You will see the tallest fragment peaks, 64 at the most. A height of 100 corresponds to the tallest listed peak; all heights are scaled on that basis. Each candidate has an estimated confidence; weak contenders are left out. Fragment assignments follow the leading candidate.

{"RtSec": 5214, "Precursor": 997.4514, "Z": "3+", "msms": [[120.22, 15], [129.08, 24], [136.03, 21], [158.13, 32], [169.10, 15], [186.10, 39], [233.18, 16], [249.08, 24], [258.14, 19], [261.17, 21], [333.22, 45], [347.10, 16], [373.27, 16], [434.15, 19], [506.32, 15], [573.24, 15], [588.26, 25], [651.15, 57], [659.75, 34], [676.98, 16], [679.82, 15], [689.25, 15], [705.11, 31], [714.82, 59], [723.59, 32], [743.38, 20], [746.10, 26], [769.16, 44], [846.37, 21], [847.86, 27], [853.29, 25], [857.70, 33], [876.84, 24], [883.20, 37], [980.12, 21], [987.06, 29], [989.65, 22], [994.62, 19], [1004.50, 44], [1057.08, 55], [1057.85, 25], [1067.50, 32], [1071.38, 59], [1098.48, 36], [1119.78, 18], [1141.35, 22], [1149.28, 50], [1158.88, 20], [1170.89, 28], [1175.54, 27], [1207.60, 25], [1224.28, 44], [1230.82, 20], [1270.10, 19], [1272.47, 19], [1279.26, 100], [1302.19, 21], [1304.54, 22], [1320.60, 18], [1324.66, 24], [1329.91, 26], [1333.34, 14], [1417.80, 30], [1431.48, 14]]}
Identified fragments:
ion	m/z
y21^2	1279.26
y19^2	1149.28
b3	333.22
b2	186.10
y7	883.20
y9	1098.48
a2	158.13
y18^2	1067.50
y22^2	1329.91
y21^3	853.29
y11	1324.66
b11-17	1304.54
immonium Y	136.03
y20^2	1230.82
y21-18^2	1270.10
b4	434.15
y22-18^2	1320.60
y3	373.27
b2-17	169.10
y8^2	506.32
immonium F	120.22
Hits:
1) NAFTPYYSDDFTEDLLSQHDEEVVR (99%)
Modified residues: none | Formula: C132H188N32O48 | Monoisotopic mass: 2989.3254 Da | Error: +2.3 ppm | Intensity explained: 35% | Bonds covered: 11 of 24 | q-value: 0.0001 | Taxon: Xenopus laevis | Observed mass: 2989.332 Da | Residues the ladder does not order: N1-A2, S8-D14, H19-E22, V23-R25

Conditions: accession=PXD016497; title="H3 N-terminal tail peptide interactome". The biological source of the sample is Xenopus laevis. Sample details: material: egg extract; extract: biotinylated H3.3 N-terminal tail peptide pull-down, streptavidin beads. Protease for the digest: trypsin. Spectra were recorded on Orbitrap Fusion using HCD fragmentation. Fragment masses are of low resolution, good to about 0.5 m/z.